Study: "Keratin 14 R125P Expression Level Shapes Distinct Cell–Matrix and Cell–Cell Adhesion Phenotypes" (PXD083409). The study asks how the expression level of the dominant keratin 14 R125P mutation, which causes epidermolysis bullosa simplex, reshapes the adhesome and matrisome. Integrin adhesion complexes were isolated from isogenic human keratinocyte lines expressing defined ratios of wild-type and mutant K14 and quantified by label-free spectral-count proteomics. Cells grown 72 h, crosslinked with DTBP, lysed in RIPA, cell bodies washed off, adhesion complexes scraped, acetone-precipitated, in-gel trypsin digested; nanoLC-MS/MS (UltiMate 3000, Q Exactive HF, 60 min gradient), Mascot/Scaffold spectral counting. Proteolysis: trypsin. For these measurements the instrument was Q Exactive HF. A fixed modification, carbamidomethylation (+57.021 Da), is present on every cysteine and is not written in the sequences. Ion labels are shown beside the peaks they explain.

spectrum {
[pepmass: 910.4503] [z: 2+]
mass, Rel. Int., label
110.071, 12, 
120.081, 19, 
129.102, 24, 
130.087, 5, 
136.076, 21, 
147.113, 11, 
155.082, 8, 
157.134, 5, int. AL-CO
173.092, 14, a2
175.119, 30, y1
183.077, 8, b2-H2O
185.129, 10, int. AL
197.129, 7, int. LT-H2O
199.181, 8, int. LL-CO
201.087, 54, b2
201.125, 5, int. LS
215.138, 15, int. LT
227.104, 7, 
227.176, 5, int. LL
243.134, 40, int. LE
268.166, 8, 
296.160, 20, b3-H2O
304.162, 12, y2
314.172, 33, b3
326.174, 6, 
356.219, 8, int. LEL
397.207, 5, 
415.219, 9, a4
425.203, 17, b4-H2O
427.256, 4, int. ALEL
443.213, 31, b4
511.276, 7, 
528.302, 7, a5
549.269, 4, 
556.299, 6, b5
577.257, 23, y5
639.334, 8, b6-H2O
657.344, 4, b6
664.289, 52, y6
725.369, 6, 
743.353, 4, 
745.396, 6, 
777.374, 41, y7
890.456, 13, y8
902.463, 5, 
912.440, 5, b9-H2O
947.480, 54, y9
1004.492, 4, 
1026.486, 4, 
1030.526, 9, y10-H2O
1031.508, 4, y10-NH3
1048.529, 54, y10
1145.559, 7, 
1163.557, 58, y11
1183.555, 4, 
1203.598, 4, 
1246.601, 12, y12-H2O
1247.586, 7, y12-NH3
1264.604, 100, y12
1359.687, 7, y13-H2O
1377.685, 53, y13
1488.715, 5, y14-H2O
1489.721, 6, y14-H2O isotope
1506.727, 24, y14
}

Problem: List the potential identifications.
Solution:
- EALELTDTGLLSGSEER 0.99

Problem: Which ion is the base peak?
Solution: The ion at m/z 1264.604 is y12, corresponding to the last 12 residues (TDTGLLSGSEER), charge 1+.

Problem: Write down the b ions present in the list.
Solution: b2, b3, b4, b5 and b6.